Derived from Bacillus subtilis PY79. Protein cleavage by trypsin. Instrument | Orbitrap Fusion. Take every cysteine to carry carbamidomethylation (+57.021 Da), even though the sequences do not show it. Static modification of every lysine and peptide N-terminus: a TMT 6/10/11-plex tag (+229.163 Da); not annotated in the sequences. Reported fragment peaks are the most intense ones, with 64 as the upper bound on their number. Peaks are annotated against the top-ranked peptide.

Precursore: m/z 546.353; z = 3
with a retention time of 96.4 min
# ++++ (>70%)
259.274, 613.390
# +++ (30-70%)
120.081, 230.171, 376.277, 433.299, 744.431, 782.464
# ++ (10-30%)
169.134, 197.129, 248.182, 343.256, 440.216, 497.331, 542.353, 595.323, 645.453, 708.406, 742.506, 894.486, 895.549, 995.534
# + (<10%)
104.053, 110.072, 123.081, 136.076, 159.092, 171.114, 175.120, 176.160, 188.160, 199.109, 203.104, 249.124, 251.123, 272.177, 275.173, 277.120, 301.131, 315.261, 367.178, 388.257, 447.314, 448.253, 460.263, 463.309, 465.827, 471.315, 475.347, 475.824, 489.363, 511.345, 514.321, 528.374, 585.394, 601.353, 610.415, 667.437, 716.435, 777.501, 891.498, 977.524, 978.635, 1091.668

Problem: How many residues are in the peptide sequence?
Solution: Residues: 12.

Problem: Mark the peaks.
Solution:
376.277,y(1)
433.299,y(2)
645.453,y(4)
742.506,y(5)
514.321,y(8)(2+)
343.256,b(1)
497.331,b(3)
610.415,b(4)
667.437,b(5)
782.464,b(6)
895.549,b(7)
1091.668,b(9)
528.374,y(3)-H2O
315.261,a(1)
440.216,internal PGLGD
230.171,cleaved tag

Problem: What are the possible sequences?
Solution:
1) IPGLGDIPVLGK, 99%

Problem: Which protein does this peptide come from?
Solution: Guanosine ABC transporter permease protein NupQ (nupQ, O05255), residues 137 to 148.